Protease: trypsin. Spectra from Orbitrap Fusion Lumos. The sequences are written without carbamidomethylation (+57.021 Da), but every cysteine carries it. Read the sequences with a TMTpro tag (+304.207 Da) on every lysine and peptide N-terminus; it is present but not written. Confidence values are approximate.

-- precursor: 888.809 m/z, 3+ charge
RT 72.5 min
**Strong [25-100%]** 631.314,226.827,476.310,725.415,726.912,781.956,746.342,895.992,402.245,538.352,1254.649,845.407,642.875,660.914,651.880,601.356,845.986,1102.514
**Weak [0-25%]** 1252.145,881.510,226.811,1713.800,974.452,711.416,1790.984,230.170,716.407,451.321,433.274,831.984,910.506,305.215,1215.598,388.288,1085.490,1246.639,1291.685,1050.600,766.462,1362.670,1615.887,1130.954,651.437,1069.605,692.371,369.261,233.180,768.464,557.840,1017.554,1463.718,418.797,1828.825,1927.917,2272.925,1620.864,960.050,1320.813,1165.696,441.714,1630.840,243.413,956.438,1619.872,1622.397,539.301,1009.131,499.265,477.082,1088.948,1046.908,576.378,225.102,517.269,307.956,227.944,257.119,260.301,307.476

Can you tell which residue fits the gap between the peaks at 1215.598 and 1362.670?
The spacing comes out at 147.072. That corresponds to phenylalanine (F), residue mass 147.068.

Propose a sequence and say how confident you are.
KVDYSTFLQEVN(deam)NDQVR
P(correct): 0.99

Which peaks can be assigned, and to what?
402.245 [y3 +QVR] | 517.269 [y4 +D] | 631.314 [y5 +N] | 746.342 [y6 +N(deam)] | 845.407 [y7 +V] | 974.452 [y8 +E] | 1102.514 [y9 +Q] | 1215.598 [y10 +L] | 1362.670 [y11 +F] | 1463.718 [y12 +T] | 1713.800 [y14 +YS] | 1828.825 [y15 +D] | 1927.917 [y16 +V] | 369.261 [b1++ +K] | 418.797 [b2++ +V] | 476.310 [b3++ +D] | 557.840 [b4++ +Y] | 601.356 [b5++ +S] | 651.880 [b6++ +T] | 725.415 [b7++ +F] | 781.956 [b8++ +L] | 845.986 [b9++ +Q] | 910.506 [b10++ +E] | 960.050 [b11++ +V] | 1017.554 [b12++ +N(deam)] | 499.265 [y4-H2O] | 956.438 [y8-H2O] | 1085.490 [y9-NH3] | 642.875 [b6-H2O++] | 716.407 [b7-H2O++] | 305.215 [whole tag]

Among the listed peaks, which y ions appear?
y3, y4, y5, y6, y7, y8, y9, y10, y11, y12, y14, y15 and y16.

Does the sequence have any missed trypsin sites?
The chain stayed uncut after K1, which makes 1.

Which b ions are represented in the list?
b1, b2, b3, b4, b5, b6, b7, b8, b9, b10, b11 and b12.

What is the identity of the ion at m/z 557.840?
That's b4++ at m/z 557.840, in other words the first 4 residues (KVDY), charge 2+.